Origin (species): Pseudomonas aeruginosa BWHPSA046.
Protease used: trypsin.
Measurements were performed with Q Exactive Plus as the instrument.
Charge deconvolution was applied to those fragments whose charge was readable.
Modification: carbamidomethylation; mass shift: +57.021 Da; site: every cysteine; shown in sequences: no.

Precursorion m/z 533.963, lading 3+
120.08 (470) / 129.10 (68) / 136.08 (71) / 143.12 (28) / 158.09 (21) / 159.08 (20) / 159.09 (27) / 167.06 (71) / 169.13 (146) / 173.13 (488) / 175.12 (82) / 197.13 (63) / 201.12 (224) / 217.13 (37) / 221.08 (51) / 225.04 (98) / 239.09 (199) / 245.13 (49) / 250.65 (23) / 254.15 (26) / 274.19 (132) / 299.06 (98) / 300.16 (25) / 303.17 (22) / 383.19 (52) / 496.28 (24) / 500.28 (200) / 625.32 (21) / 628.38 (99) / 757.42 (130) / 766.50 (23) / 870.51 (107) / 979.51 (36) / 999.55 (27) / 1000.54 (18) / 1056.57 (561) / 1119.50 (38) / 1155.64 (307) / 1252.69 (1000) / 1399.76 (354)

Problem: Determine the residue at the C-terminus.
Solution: Arginine, written R.

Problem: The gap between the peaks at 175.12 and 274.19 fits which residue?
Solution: Between the peaks lies a gap of 99.07, matching valine (V), for which the residue mass is 99.07.

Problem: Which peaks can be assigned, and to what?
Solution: 175.12 = y1 +R; 274.19 = y2 +V; 500.28 = y4 +PE; 250.65 = y4 2+; 628.38 = y5 +K; 757.42 = y6 +E; 870.51 = y7 +L; 999.55 = y8 +E; 1056.57 = y9 +G; 1155.64 = y10 +V; 1252.69 = y11 +P; 1399.76 = y12 +F; 201.12 = b2 +SL; 158.09 = y1-NH3; 173.13 = a2; 169.13 = int. PV-CO; 197.13 = int. PV; 217.13 = int. FP-CO; 245.13 = int. FP; 254.15 = int. PVG; 300.16 = int. GEL; 383.19 = int. PVGE; 496.28 = int. PVGEL; 120.08 = imm(F)

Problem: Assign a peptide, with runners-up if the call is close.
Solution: SLFPVGELEKPEVR
Posterior probability: 0.99

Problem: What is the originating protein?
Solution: tRNA-specific 2-thiouridylase MnmA (mnmA, Q9I0L2), residues 170 to 183.

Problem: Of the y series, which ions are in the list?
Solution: y1, y2, y4, y5, y6, y7, y8, y9, y10, y11 and y12.

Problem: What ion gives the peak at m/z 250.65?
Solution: The ion at m/z 250.65 is y4 2+, corresponding to the last 4 residues (PEVR), charge 2+.